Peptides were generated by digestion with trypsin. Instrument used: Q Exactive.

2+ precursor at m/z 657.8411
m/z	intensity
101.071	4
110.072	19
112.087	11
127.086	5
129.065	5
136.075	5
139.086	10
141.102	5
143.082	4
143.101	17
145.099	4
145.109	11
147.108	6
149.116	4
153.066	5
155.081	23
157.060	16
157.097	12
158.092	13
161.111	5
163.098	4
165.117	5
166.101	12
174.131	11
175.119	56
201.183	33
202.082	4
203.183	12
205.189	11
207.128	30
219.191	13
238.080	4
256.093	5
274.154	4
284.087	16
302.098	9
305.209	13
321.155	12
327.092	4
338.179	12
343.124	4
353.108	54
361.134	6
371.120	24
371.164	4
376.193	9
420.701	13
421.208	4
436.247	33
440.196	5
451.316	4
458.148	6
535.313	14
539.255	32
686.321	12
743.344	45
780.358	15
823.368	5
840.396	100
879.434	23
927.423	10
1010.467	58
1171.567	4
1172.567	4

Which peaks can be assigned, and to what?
{"175.12": "y1+", "376.19": "y3+", "780.36": "y6+", "879.43": "y7+", "436.25": "b1+", "535.31": "b2+", "158.09": "y1-NH3+", "101.07": "imm(Q)", "112.09": "imm(R-NH3)", "305.21": "cleaved tag"}

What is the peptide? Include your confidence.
{"(+304.21)-MVFQENSR": "highly likely"}